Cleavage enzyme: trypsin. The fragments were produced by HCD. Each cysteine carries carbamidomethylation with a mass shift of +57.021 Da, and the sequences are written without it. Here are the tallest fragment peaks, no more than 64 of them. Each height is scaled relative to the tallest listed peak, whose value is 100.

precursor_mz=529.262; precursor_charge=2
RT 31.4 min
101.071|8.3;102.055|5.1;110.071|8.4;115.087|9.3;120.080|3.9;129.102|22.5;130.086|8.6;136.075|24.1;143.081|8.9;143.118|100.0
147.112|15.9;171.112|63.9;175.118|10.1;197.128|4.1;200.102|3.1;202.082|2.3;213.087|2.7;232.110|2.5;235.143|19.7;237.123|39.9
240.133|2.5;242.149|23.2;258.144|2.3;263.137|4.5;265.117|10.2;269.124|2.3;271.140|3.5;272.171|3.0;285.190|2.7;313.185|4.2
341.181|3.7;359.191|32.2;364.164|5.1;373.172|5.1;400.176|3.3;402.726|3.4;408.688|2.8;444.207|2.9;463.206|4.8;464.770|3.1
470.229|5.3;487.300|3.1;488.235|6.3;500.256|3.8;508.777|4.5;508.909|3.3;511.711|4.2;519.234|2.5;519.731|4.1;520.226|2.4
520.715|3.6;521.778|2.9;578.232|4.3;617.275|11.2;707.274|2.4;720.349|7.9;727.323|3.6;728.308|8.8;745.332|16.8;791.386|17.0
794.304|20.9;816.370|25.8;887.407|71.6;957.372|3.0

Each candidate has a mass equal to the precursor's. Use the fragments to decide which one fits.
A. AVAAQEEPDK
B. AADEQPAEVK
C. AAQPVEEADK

Which one? A, AVAAQEEPDK. b and y ion matches: 13 for A, 2 for B and 3 for C.

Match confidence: 0.99
Annotation: 147.112 (y(1)); 359.191 (y(3)); 488.235 (y(4)); 617.275 (y(5)); 745.332 (y(6)); 373.172 (y(6) 2+); 816.370 (y(7)); 408.688 (y(7) 2+); 887.407 (y(8)); 444.207 (y(8) 2+); 171.112 (b(2)); 242.149 (b(3)); 313.185 (b(4)); 129.102 (y(1)-H2O); 130.086 (y(1)-NH3); 341.181 (y(3)-H2O); 727.323 (y(6)-H2O); 728.308 (y(6)-NH3); 364.164 (y(6)-H2O 2+); 400.176 (y(7)-NH3 2+); 143.118 (a(2)); 285.190 (a(4)); 115.087 (int(AA-CO)); 143.081 (int(AA)); 200.102 (int(AQ)); 213.087 (int(PD)); 271.140 (int(AAQ)); 101.071 (immonium Q); 102.055 (immonium E)